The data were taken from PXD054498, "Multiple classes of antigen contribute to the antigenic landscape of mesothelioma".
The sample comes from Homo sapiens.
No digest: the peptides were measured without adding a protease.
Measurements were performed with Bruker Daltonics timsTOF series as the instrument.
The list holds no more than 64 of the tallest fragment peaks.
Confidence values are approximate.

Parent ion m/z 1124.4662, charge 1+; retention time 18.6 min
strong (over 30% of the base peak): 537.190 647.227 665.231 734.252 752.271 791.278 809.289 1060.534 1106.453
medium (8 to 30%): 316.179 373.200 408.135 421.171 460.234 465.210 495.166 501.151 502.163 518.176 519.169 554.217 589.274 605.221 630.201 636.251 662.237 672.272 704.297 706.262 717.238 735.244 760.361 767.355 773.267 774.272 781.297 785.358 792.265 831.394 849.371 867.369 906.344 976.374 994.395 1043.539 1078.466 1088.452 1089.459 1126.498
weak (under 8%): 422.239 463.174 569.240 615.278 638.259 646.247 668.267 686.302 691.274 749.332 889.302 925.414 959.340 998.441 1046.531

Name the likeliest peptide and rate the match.
- QEYDESGPSI (0.99)

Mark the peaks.
* 316.179 = y3
* 373.200 = y4
* 408.135 = EYD internal
* 421.171 = b3
* 460.234 = y5
* 495.166 = YDES internal
* 589.274 = y6
* 647.227 = b5-H2O
* 665.231 = b5
* 686.302 = y7-H2O
* 704.297 = y7
* 734.252 = b6-H2O
* 735.244 = b6-NH3
* 752.271 = b6
* 781.297 = a7
* 791.278 = b7-H2O
* 792.265 = b7-NH3
* 809.289 = b7
* 849.371 = y8-H2O
* 867.369 = y8
* 889.302 = b8-NH3
* 906.344 = b8
* 976.374 = b9-NH3
* 1106.453 = parent-H2O

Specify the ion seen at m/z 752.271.
Peak m/z 752.271 -> b6: the first 6 residues (QEYDES), charge 1+.

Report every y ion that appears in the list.
y3, y4, y5, y6, y7 and y8.

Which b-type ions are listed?
b3, b5, b6, b7 and b8.

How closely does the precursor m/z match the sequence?
Referenced to the computed m/z of 1124.4742, the error is -7.1 ppm.